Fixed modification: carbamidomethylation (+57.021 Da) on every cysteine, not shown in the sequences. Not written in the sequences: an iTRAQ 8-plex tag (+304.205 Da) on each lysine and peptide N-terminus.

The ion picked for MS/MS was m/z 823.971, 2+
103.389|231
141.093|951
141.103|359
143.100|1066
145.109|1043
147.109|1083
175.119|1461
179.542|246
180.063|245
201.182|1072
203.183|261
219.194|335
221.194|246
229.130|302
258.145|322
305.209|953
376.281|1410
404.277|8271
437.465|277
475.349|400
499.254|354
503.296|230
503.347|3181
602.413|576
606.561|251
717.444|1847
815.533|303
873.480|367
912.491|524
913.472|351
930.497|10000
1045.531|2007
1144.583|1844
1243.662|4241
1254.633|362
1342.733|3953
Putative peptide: VVVDGPSSVTGVAR
Assignment confidence: 99%
Modifications: only the fixed ones | Share of listed intensity explained: 73% | Bonds covered: 7 of 13 | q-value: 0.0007
Identified fragments: 175.119: y1; 229.130: y2-NH3; 258.145: int. VTG; 376.281: a1; 404.277: b1; 475.349: a2; 503.296: y5; 503.347: b2; 602.413: b3; 717.444: b4; 873.480: y9; 912.491: y10-H2O; 913.472: y10-NH3; 930.497: y10; 1045.531: y11; 1144.583: y12; 1243.662: y13

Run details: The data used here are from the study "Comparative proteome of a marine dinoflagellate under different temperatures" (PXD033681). The analysed material came from Prorocentrum donghaiense. Conditions of this sample: material: cells; medium: K medium in filtered seawater (30 psu); itraq mix: 19, 22, 25 and 28 °C, two biological replicates each. Protease: trypsin. Fragmentation was carried out by HCD, with Q Exactive as the instrument.